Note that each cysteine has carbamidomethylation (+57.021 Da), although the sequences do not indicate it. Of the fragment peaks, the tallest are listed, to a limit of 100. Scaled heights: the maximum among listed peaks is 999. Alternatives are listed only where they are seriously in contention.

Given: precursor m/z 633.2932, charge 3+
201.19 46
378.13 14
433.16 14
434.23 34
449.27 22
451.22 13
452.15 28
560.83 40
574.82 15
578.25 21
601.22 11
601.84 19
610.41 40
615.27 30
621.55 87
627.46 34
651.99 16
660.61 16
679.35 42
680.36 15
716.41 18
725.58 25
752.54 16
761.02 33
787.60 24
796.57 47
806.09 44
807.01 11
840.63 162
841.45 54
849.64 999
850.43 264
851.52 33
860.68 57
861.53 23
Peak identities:
449.27 → y4
578.25 → y5
679.35 → y6
806.09 → y15(2+)
849.64 → y16(2+)
201.19 → b2
610.41 → b12(2+)
725.58 → b14(2+)
761.02 → b15(2+)
796.57 → b16(2+)
860.68 → b17(2+)
840.63 → y16-H2O(2+)
627.46 → p-H2O(3+)
680.36 → y6 iso1
Interpretation: TVSGTDCVAKEATEAAKC
Confidence in the match: near certain, 99%
Mods: only the fixed ones
Formula: C75H128N22O31S2
Calculated mass: 1896.8557 Da
Precursor error: +1.1 ppm
Share of listed intensity explained: 67%
Bonds covered: 8 of 17
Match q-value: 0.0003
Protein's organism: Homo sapiens
Measured neutral mass: 1896.858 Da
Peptide ends: one end was not made by the enzyme
Order not fixed by the main ion series: T1-V2, G4-A12

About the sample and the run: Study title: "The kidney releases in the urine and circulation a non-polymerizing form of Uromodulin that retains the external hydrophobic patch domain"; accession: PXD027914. Species: Homo sapiens. The sample: method: Orbitrap Fusion Lumos, chymotrypsin digest, CID. The protease here was chymotrypsin. Tandem mass spectra were obtained by CID. The fragment scans are low resolution (about ±0.5 m/z).